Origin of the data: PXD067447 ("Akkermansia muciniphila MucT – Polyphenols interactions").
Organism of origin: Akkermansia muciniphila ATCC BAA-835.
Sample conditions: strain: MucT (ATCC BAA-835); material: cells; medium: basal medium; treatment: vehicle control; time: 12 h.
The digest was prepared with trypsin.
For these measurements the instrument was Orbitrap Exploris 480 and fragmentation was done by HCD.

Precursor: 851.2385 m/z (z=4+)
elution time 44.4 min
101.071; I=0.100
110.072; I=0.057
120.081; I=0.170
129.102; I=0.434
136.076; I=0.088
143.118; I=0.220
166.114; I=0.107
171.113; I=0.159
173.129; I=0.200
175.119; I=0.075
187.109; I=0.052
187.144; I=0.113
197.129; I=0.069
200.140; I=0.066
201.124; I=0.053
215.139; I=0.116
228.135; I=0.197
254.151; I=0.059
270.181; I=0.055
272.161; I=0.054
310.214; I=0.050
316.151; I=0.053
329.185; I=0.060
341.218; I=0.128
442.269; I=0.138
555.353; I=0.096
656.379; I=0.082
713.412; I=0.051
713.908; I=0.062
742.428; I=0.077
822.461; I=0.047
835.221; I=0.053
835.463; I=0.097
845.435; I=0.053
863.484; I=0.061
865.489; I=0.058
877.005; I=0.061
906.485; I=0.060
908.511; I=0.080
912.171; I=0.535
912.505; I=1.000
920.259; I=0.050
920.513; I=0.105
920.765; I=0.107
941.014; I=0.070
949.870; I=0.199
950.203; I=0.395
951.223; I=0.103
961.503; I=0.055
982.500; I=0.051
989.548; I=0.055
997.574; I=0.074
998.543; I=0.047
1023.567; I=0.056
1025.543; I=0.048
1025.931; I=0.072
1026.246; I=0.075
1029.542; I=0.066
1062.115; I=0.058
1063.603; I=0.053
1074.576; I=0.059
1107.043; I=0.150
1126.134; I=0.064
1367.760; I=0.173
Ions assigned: imm Q at 101.071, y1 at 175.119, a2 at 187.144, b2-H2O at 197.129, b2 at 215.139, b3-H2O at 310.214, int. ESV at 316.151, int. TLN at 329.185, int. LNI at 341.218, b4 at 442.269, b5 at 555.353, y14(2+) at 877.005, y23(3+) at 912.171, y7-H2O at 912.505, y15(2+) at 941.014, y24(3+) at 949.870, y24(3+) M+1 at 950.203, y16(2+) at 997.574, y18(2+) at 1126.134, y23(2+) at 1367.760
Candidates:
  ITLNIIPAESVEKIQGIQPLWKEVLREER, probability 90%
Modifications: none
Molecular formula: C154H257N41O45
Calculated mass: 3400.9082 Da
Backbone bonds with an ion: 9 of 28
Neutral mass: 3400.925 Da